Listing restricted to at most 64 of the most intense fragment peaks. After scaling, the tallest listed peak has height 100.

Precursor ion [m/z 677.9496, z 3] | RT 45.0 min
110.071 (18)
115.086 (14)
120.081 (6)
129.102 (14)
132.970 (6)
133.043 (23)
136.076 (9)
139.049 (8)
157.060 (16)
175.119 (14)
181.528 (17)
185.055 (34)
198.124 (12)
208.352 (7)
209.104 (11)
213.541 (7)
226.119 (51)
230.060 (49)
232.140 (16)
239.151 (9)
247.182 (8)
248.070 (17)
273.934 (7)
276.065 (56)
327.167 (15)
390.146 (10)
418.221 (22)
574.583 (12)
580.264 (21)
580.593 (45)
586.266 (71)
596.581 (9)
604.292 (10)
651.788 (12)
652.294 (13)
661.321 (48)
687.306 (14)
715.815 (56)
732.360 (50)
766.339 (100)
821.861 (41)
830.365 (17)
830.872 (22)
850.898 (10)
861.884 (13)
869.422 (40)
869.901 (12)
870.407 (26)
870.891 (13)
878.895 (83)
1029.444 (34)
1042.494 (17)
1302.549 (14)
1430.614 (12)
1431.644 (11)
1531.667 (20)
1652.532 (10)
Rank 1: C(+57.02)DPQTGAC(+57.02)LC(+57.02)HAGWWGR 99%
Theoretical neutral mass: 2030.8298 Da
Precursor error: -1.4 ppm
Cleavages seen: 14 of 16
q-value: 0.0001
Source protein: Scavenger receptor class F member 2 (SCARF2, Q96GP6)
Organism: Homo sapiens
Stretches of unproven order: C1-D2, C8-L9
Labelled peaks:
175.119 → y1
232.140 → y2
418.221 → y3
604.292 → y4
661.321 → y5
732.360 → y6
869.422 → y7
1029.444 → y8
1302.549 → y10
651.788 → y10^2
687.306 → y11^2
1430.614 → y12
715.815 → y12^2
1531.667 → y13
766.339 → y13^2
830.365 → y14^2
878.895 → y15^2
586.266 → y15^3
276.065 → b2
821.861 → y14-NH3^2
869.901 → y15-H2O^2
133.043 → a1
248.070 → a2
198.124 → internal PQ-CO
209.104 → internal HA
226.119 → internal PQ
327.167 → internal PQT
390.146 → internal TGAC(+57.02)
110.071 → imm. H
652.294 → y10^2+i
830.872 → y14^2+i

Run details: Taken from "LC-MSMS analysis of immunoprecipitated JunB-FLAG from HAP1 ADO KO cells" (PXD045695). Source species: Homo sapiens. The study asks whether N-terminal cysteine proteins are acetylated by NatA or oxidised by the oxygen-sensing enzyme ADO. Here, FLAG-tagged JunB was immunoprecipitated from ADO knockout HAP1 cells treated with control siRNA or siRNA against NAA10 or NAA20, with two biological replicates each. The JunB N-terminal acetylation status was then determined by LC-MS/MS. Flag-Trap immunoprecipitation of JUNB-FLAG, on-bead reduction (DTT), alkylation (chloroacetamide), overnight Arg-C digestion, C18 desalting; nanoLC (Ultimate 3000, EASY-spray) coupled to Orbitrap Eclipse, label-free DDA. Conditions of this sample: strain: HAP1; material: cells; genotype: ADO knockout, transfected with JUNB-FLAG plasmid; health: chronic myelogenous leukemia derived cell line; treatment: non-targeting control siRNA; dose: 25 nM siRNA; medium: IMDM; extract: JUNB-FLAG immunoprecipitation (Flag-Trap), Arg-C digest. The peptide ions were fragmented by HCD; the mass spectrometer was Orbitrap Eclipse.